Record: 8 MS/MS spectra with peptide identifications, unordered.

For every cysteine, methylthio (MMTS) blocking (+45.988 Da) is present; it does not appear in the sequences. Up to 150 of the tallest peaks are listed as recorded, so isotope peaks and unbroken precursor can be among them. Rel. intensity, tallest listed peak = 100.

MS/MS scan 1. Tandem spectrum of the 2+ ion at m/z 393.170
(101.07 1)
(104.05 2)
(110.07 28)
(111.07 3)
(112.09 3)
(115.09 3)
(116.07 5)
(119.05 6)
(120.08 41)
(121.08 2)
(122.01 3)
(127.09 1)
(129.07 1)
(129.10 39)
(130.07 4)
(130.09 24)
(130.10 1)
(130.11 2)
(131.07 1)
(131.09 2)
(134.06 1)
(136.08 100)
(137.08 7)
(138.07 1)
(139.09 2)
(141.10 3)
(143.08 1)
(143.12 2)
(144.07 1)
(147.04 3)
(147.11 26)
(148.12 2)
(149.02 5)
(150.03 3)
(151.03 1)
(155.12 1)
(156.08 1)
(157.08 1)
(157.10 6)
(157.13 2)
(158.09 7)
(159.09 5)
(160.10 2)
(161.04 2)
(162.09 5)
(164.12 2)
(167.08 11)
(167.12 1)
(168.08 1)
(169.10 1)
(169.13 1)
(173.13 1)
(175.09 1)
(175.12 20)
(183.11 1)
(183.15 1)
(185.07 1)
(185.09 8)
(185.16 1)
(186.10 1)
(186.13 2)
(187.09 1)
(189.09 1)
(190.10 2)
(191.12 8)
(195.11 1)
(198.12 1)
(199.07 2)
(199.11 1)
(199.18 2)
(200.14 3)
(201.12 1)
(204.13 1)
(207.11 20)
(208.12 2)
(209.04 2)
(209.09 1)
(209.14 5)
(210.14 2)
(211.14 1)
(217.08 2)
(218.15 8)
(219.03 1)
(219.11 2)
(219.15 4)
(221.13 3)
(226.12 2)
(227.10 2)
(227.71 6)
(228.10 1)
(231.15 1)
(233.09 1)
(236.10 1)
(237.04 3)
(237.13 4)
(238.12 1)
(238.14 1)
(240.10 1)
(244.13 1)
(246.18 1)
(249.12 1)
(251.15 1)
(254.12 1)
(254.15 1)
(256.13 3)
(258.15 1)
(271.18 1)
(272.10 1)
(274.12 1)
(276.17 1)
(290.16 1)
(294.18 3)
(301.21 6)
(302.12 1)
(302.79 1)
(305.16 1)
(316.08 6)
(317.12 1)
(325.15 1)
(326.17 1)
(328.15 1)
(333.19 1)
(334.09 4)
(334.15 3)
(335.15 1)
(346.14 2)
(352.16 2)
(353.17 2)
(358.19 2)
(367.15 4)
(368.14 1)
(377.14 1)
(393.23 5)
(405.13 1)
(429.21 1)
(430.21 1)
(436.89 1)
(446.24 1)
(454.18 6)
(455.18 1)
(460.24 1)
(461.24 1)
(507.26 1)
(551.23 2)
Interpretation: YAPSCAK
Confidence in the match: 0.98
Peak labels: 129.10 (y1-H2O) | 130.09 (y1-NH3) | 136.08 (immonium Y) | 137.08 (immonium Y isotope) | 147.11 (y1) | 148.12 (y1 isotope) | 200.14 (y2-H2O) | 201.12 (y2-NH3) | 207.11 (a2) | 208.12 (a2 isotope) | 218.15 (y2) | 256.13 (APS internal) | 316.08 (PSC-H2O internal) | 334.09 (PSC internal) | 367.15 (y3) | 405.13 (APSC internal) | 454.18 (y4) | 455.18 (y4 isotope) | 551.23 (y5)

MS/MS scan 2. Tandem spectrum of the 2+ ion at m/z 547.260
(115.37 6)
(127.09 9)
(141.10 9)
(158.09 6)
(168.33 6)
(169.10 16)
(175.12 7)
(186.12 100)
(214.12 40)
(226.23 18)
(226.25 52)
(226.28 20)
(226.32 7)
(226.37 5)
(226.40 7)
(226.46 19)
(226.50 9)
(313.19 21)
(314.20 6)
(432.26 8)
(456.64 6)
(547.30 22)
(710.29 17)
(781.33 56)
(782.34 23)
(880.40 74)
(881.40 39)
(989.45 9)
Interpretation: NVVACESIGR
Confidence in the match: 0.99
Peak labels: 158.09 (y1-NH3) | 175.12 (y1) | 186.12 (a2) | 214.12 (b2) | 313.19 (b3) | 432.26 (y4) | 710.29 (y6) | 781.33 (y7) | 782.34 (y7 isotope) | 880.40 (y8) | 881.40 (y8 isotope)

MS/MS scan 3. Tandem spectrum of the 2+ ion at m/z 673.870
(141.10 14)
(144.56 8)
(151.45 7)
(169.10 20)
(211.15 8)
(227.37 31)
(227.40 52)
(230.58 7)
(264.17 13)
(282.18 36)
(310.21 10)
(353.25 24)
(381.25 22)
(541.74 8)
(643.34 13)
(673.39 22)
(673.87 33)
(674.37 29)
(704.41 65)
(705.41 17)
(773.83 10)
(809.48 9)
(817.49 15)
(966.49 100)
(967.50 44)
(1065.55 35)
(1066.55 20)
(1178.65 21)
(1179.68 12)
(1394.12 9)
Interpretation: APLVCLPVFVSR
Confidence in the match: 0.90
Peak labels: 141.10 (a2) | 169.10 (b2) | 211.15 (PL internal) | 264.17 (b3-H2O) | 282.18 (b3) | 310.21 (PLV internal) | 353.25 (a4) | 381.25 (b4) | 643.34 (b6) | 673.87 (precursor(2+)) | 674.37 (precursor(2+) isotope) | 704.41 (y6) | 817.49 (y7) | 966.49 (y8) | 967.50 (y8 isotope) | 1065.55 (y9) | 1066.55 (y9 isotope) | 1178.65 (y10)

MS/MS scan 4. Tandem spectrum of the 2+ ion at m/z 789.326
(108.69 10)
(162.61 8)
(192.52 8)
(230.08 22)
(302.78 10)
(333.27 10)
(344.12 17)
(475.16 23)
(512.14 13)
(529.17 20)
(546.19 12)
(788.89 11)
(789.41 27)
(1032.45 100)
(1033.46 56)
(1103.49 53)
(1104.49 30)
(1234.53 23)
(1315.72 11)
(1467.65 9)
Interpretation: DNNMAPYYEALCK
Confidence in the match: 0.90
Peak labels: 230.08 (b2) | 344.12 (b3) | 475.16 (b4) | 529.17 (b5-NH3) | 546.19 (b5) | 1032.45 (y8) | 1033.46 (y8 isotope) | 1103.49 (y9) | 1104.49 (y9 isotope) | 1234.53 (y10)

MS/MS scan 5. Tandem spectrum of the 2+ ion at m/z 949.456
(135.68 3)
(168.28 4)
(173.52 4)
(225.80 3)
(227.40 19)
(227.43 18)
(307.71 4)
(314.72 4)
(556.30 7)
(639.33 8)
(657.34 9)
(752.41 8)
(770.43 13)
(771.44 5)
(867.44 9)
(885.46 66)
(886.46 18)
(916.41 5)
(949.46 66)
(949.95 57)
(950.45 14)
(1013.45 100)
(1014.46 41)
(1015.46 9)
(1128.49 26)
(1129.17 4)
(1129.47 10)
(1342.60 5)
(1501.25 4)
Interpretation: ELAEITLDPPPNCSAGPK
Confidence in the match: 0.90
Peak labels: 556.30 (b5) | 639.33 (b6-H2O) | 657.34 (b6) | 752.41 (b7-H2O) | 770.43 (b7) | 771.44 (b7 isotope) | 885.46 (b8) | 886.46 (b8 isotope) | 916.41 (y9) | 949.46 (precursor(2+)) | 949.95 (precursor(2+) isotope) | 1013.45 (y10) | 1014.46 (y10 isotope) | 1015.46 (y10 2nd isotope) | 1128.49 (y11) | 1342.60 (y13)

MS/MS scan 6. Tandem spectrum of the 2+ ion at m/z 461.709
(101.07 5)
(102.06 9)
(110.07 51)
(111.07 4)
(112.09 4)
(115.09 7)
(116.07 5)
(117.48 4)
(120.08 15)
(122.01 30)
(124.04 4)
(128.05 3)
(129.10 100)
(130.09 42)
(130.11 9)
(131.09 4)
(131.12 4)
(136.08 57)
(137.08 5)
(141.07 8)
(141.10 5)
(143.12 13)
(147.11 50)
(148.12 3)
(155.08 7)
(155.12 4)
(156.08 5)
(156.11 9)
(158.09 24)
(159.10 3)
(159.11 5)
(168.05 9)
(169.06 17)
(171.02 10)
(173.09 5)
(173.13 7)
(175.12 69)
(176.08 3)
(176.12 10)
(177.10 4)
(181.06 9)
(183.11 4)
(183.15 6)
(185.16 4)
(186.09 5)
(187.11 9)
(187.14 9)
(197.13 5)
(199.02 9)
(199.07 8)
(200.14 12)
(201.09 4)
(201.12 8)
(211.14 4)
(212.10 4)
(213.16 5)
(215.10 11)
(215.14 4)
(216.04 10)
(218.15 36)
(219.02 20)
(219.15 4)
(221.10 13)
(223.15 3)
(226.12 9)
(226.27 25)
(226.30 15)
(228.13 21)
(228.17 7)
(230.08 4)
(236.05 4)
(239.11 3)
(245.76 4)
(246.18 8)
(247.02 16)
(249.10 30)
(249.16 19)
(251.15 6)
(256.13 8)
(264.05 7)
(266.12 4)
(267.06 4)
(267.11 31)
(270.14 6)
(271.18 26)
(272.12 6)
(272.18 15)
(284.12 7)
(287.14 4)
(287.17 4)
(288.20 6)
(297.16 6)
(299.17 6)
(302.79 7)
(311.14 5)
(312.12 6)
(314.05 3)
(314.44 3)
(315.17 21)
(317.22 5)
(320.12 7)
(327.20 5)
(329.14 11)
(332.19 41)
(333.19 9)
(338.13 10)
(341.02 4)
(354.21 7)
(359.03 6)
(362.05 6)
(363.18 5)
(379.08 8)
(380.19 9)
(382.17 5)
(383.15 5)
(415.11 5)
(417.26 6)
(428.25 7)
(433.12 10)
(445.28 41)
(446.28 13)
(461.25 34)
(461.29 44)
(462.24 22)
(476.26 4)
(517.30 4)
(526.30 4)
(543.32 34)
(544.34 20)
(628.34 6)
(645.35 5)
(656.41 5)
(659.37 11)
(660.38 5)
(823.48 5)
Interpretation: CNDVINAK
Confidence in the match: 0.99
Peak labels: 122.01 (a1) | 129.10 (y1-H2O) | 130.09 (y1-NH3) | 130.11 (y1-H2O isotope) | 131.09 (y1-NH3 isotope) | 147.11 (y1) | 148.12 (y1 isotope) | 200.14 (y2-H2O) | 201.12 (y2-NH3) | 218.15 (y2) | 219.15 (y2 isotope) | 236.05 (a2) | 247.02 (b2-NH3) | 264.05 (b2) | 299.17 (INA internal) | 315.17 (y3-NH3) | 327.20 (VIN internal) | 329.14 (NDV internal) | 332.19 (y3) | 362.05 (b3-NH3) | 379.08 (b3) | 428.25 (y4-NH3) | 445.28 (y4) | 446.28 (y4 isotope) | 544.34 (y5) | 659.37 (y6) | 660.38 (y6 isotope)

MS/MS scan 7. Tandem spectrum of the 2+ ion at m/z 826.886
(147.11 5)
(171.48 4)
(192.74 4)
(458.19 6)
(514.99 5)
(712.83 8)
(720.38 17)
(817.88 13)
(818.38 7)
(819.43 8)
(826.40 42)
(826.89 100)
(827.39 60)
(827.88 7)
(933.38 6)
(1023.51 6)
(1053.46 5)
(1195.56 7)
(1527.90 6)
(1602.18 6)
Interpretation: IDNDGDGFVTTEELK
Confidence in the match: 0.90
Peak labels: 147.11 (y1) | 458.19 (b4) | 712.83 (y13(2+)) | 720.38 (y6) | 817.88 (precursor-H2O(2+)) | 818.38 (precursor-H2O(2+) isotope) | 819.43 (y7) | 826.89 (precursor(2+)) | 827.39 (precursor(2+) isotope) | 933.38 (b9) | 1195.56 (y11)

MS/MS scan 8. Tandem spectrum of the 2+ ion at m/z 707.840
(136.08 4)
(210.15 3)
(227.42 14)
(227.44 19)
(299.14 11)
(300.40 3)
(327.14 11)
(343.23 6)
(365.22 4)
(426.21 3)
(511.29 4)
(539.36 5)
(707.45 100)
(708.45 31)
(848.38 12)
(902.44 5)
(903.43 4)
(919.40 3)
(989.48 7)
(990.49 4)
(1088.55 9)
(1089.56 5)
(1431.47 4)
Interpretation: YYVSPSDLLDDK
Confidence in the match: 0.90
Peak labels: 136.08 (immonium Y) | 299.14 (a2) | 327.14 (b2) | 426.21 (b3) | 902.44 (y8) | 989.48 (y9) | 990.49 (y9 isotope) | 1088.55 (y10) | 1089.56 (y10 isotope)

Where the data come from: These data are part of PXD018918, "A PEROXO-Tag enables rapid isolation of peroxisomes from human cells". Sampled organism(s): Homo sapiens. The digest was prepared with trypsin. Spectrometer: Q Exactive HF-X.